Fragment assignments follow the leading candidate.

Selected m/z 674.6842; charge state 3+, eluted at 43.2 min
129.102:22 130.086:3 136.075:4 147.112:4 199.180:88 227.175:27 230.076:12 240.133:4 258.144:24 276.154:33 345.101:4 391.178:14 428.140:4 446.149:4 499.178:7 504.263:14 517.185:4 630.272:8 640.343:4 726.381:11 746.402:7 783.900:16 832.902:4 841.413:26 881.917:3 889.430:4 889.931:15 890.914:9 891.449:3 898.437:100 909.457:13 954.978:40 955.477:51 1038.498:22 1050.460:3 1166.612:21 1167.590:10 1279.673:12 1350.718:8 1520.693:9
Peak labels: {"136.075": "imm Y", "199.180": "a2", "227.175": "b2", "230.076": "internal-ND", "240.133": "internal-KE-H2O", "258.144": "internal-KE", "345.101": "internal-NDD", "446.149": "internal-NDDT", "640.343": "y10++", "726.381": "y12++", "746.402": "y6", "783.900": "y13++", "832.902": "y14-NH3++", "841.413": "y14++", "889.430": "y15-H2O++", "889.931": "y15-NH3++", "891.449": "y7-H2O", "898.437": "y15++", "909.457": "y7", "954.978": "y16++", "955.477": "y16++ iso1", "1038.498": "y8", "1166.612": "y9", "1279.673": "y10", "1350.718": "y11"}
Proposed peptide: ILNDDTALKEYKIDEKN (0.99)
Mods: none; Bonds covered: 11 of 16; Protein match: UV excision repair protein RAD23 homolog B (RAD23B, P54727); Taxon: Homo sapiens; Observed mass: 2021.031 Da

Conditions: The sample was taken from Homo sapiens. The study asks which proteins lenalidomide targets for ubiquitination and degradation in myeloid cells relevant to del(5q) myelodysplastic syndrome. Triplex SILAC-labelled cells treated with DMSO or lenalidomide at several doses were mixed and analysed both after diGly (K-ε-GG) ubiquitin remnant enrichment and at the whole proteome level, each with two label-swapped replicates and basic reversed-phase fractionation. Fragmentation by HCD.